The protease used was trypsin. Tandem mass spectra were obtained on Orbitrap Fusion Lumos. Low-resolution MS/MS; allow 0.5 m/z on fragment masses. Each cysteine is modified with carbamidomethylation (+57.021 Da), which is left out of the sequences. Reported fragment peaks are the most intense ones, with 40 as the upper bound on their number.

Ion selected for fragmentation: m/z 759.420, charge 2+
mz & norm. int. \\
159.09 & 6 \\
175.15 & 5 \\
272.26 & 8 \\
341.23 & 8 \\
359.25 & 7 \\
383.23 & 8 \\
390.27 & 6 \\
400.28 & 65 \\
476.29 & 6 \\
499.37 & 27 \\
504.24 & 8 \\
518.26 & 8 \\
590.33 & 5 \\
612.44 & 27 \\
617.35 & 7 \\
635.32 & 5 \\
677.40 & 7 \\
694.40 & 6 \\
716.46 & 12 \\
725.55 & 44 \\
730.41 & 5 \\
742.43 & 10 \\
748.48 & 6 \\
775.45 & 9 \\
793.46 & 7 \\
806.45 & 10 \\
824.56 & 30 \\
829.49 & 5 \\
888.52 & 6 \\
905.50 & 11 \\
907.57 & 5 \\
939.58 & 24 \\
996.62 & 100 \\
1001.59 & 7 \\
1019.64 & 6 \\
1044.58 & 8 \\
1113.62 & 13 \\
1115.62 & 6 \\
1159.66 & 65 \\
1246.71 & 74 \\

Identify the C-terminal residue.
Arginine (R).

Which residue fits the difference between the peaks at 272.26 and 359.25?
Gap of 86.99 observed, consistent with residue mass 87.03 for serine (S).

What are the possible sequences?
{"TGLSYGDVLLVPQR": "99%"}

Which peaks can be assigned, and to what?
159.09 = b2, 175.15 = y1, 272.26 = b3, 341.23 = b4-18, 359.25 = b4, 383.23 = y3-17, 400.28 = y3, 499.37 = y4, 504.24 = b5-18, 612.44 = y5, 694.40 = b7, 725.55 = y6, 775.45 = b8-18, 793.46 = b8, 824.56 = y7, 888.52 = b9-18, 939.58 = y8, 996.62 = y9, 1001.59 = b10-18, 1019.64 = b10, 1159.66 = y10, 1246.71 = y11

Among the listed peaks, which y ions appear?
y1, y3, y4, y5, y6, y7, y8, y9, y10 and y11.

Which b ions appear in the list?
b2, b3, b4, b7, b8 and b10.